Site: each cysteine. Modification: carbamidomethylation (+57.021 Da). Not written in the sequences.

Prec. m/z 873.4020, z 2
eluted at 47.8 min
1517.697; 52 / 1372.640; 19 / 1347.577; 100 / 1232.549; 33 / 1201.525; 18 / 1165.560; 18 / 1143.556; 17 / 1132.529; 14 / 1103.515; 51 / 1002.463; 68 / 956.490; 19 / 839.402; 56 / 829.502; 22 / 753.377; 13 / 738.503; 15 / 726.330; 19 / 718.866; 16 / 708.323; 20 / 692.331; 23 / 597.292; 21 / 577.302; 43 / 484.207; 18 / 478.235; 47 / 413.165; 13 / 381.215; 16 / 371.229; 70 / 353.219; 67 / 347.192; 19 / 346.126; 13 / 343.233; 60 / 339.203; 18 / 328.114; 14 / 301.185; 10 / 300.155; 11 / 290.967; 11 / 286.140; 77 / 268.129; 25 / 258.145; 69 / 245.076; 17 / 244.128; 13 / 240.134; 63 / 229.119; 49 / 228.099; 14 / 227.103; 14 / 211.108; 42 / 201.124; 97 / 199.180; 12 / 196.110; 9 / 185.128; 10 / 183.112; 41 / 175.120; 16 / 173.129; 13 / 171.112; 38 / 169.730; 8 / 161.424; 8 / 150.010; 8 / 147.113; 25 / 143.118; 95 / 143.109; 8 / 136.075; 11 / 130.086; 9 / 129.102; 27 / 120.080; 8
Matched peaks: 1347.577 y11, 201.124 a2, 143.118 int. GI-CO, 286.140 b3, 258.145 a3, 1002.463 y8, 839.402 y7, 1517.697 y13, 1103.515 y9, 229.119 b2, 478.235 y4, 577.302 y5, 211.108 b2-H2O, 171.112 int. GI, 1232.549 y10, 129.102 y1-H2O, 268.129 b3-H2O, 147.113 y1, 692.331 y6, 726.330 b7-H2O, 347.192 y3, 245.076 int. DE, 381.215 b4-H2O, 328.114 int. DET-H2O, 346.126 int. DET, 136.075 imm Y, 130.086 y1-NH3, 120.080 imm F
Interpretation: EVGIDETYFDVMAEK, very strong
PTMs: none; Molecular formula: C77H116N16O28S; Calculated mass: 1744.7866 Da; Precursor error: +1.6 ppm; Share of listed intensity explained: 61%; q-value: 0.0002; Protein: Alcohol dehydrogenase, iron-dependent (ANACAC_01371, B0MCS9); Location: 346-360; Protein's organism: Anaerostipes caccae; Order not shown by the fragments: E1-V2, A13-E14

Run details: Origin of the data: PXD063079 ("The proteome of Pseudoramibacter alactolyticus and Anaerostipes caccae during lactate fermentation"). Organisms in this study: Anaerostipes caccae and Pseudoramibacter alactolyticus. Sample details: material: cells; time: mid-exponential phase. Digest: trypsin. Note that the data were acquired on Q Exactive with HCD fragmentation.